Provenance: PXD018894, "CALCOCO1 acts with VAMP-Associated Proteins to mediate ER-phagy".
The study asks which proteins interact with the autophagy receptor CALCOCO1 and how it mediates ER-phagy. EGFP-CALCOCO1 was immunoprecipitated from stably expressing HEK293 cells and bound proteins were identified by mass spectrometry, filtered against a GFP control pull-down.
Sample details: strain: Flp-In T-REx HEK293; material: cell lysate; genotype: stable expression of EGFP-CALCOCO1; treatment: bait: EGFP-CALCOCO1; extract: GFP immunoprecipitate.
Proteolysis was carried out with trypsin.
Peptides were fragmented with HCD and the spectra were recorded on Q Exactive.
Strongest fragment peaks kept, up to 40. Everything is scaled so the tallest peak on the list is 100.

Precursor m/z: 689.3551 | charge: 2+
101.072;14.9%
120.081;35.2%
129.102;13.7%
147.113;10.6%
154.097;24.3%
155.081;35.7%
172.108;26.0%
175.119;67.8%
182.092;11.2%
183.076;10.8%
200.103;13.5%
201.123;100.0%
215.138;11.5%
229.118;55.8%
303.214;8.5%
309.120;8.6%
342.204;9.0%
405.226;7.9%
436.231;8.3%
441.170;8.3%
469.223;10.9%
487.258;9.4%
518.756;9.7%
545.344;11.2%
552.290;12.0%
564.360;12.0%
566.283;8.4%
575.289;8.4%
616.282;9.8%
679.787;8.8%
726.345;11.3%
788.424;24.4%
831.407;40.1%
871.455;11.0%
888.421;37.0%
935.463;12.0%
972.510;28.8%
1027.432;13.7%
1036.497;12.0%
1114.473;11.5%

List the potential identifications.
DLLTM(ox)NEELKR
Posterior probability: 99%

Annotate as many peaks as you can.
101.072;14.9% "?"
120.081;35.2% "?"
129.102;13.7% "?"
147.113;10.6% "?"
154.097;24.3% "?"
155.081;35.7% "?"
172.108;26.0% "?"
175.119;67.8% "y1"
182.092;11.2% "?"
183.076;10.8% "?"
200.103;13.5% "?"
201.123;100.0% "a2"
215.138;11.5% "internal LT"
229.118;55.8% "b2"
303.214;8.5% "y2"
309.120;8.6% "?"
342.204;9.0% "b3"
405.226;7.9% "?"
436.231;8.3% "?"
441.170;8.3% "?"
469.223;10.9% "?"
487.258;9.4% "?"
518.756;9.7% "y8²⁺"
545.344;11.2% "y4"
552.290;12.0% "?"
564.360;12.0% "?"
566.283;8.4% "?"
575.289;8.4% "y9²⁺"
616.282;9.8% "?"
679.787;8.8% "?"
726.345;11.3% "?"
788.424;24.4% "y6"
831.407;40.1% "?"
871.455;11.0% "?"
888.421;37.0% "?"
935.463;12.0% "y7"
972.510;28.8% "y8-CH4SO"
1027.432;13.7% "?"
1036.497;12.0% "y8"
1114.473;11.5% "?"

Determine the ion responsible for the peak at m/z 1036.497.
It is y8 at m/z 1036.497: the last 8 residues (TMNEELKR), charge 1+.